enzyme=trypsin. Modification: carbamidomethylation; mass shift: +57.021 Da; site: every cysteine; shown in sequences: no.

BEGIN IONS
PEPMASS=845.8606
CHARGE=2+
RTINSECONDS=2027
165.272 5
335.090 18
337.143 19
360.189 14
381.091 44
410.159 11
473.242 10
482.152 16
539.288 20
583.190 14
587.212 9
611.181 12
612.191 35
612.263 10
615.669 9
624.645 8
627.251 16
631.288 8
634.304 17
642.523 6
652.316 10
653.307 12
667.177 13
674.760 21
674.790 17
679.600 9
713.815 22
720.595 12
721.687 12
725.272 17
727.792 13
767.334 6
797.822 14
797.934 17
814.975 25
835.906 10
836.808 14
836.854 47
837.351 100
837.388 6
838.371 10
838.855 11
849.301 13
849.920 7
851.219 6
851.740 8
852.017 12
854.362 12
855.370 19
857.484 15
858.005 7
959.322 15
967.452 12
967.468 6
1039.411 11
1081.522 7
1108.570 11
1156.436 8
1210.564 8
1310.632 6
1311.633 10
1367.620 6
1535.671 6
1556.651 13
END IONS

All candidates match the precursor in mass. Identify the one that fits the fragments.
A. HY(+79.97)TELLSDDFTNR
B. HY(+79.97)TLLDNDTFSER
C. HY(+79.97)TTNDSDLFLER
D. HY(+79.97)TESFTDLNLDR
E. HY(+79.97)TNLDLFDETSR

Candidate A: HY(+79.97)TELLSDDFTNR. Matches among the b and y ions: 10 for A, 3 for B, 4 for C, 4 for D and 3 for E.

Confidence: 99%
Identified fragments:
837.351: b6
836.854: prec-H2O 2+
381.091: b2
634.304: y5-H2O
482.152: b3
583.190: a4
611.181: b4
967.452: y8
854.362: y7
1039.411: b8
652.316: y5
1311.633: y11 isotope
587.212: internal Y(+79.97)TEL
1310.632: y11
767.334: y6
1535.671: y12-H2O